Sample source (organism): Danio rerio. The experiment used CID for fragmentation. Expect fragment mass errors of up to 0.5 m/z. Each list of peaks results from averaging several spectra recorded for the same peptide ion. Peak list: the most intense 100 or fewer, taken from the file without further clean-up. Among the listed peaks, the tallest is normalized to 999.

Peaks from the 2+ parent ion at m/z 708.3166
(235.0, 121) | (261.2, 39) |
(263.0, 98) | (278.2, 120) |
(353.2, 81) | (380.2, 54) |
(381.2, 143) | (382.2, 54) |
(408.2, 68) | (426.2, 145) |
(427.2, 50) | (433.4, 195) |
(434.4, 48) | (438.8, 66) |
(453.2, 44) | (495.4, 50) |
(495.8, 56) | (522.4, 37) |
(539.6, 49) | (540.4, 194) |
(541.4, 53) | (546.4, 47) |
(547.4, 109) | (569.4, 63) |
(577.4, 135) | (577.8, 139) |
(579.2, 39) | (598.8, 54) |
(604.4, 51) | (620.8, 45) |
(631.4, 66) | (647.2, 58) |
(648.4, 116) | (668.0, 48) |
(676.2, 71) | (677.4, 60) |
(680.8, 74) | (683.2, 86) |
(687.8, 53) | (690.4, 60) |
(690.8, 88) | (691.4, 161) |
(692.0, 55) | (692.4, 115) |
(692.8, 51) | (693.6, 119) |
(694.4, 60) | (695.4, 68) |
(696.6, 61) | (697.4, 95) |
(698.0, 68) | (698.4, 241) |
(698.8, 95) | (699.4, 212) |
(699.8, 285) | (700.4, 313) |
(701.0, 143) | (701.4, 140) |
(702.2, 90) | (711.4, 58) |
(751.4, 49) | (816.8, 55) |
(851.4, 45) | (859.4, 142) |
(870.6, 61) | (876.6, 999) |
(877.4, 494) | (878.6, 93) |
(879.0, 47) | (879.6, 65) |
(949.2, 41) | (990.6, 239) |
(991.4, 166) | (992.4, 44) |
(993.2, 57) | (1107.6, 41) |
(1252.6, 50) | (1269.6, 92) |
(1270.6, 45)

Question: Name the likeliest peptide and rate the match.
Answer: DFYNPMTNSAQK
Confidence: 99%
Other candidates: none

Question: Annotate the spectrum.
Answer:
mz,ion
263.0,b2
408.2,b3-18
426.2,b3
427.2,b3 isotope
433.4,y4
434.4,y4 isotope
438.8,y8^2
495.8,y9^2
522.4,b4-18
540.4,b4
541.4,b4 isotope
547.4,y5
577.4,y10^2
631.4,y6-17
648.4,y6
751.4,b6-17
851.4,b7-18
876.6,y8
877.4,y8 isotope
990.6,y9
991.4,y9 isotope
1252.6,b11-17
1269.6,b11
1270.6,b11 isotope

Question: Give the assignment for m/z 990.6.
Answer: m/z 990.6 is y9: the last 9 residues (NPMTNSAQK), charge 1+.

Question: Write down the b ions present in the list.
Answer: b2, b3, b4 and b11.

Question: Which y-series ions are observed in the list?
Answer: y4, y5, y6, y8, y9 and y10.

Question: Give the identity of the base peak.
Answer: The peak at m/z 876.6 belongs to y8, i.e. the last 8 residues (PMTNSAQK), charge 1+.